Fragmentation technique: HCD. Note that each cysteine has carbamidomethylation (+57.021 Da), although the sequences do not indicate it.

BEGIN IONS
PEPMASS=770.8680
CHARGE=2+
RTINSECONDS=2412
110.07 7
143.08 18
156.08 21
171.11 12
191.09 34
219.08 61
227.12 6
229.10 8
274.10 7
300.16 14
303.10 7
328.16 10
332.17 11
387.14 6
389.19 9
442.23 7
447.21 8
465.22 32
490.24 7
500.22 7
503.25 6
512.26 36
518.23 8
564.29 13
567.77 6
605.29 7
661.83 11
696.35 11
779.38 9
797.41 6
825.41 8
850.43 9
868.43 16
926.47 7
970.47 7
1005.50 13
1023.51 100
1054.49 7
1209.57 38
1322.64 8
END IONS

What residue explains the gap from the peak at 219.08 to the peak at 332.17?
The observed gap, 113.09, agrees with the residue mass of leucine or isoleucine (L/I), 113.08.

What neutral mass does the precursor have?
1539.721 Da, calculated as (m/z − 1.00728) × 2.

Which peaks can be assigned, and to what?
156.08 (y(1) +H), 227.12 (y(2) +A), 328.16 (y(3) +T), 465.22 (y(4) +H), 564.29 (y(5) +V), 825.41 (y(7) +NF), 1023.51 (y(9) +PT), 512.26 (y(9)²⁺), 1209.57 (y(11) +GE), 605.29 (y(11)²⁺), 661.83 (y(12)²⁺ +I), 219.08 (b(2) +SM), 332.17 (b(3) +I), 389.19 (b(4) +G), 518.23 (b(5) +E), 447.21 (y(4)-H2O), 1005.50 (y(9)-H2O), 503.25 (y(9)-H2O²⁺), 567.77 (y(10)-H2O²⁺), 500.22 (b(5)-H2O), 191.09 (a(2)), 490.24 (a(5)), 171.11 (internal IG), 300.16 (internal IGE), 696.35 (internal PTNFVH), 110.07 (H immonium)

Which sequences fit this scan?
1) SMIGEPTNFVHTAH | 99%

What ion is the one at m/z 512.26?
m/z 512.26 is y(9)²⁺: the last 9 residues (PTNFVHTAH), charge 2+.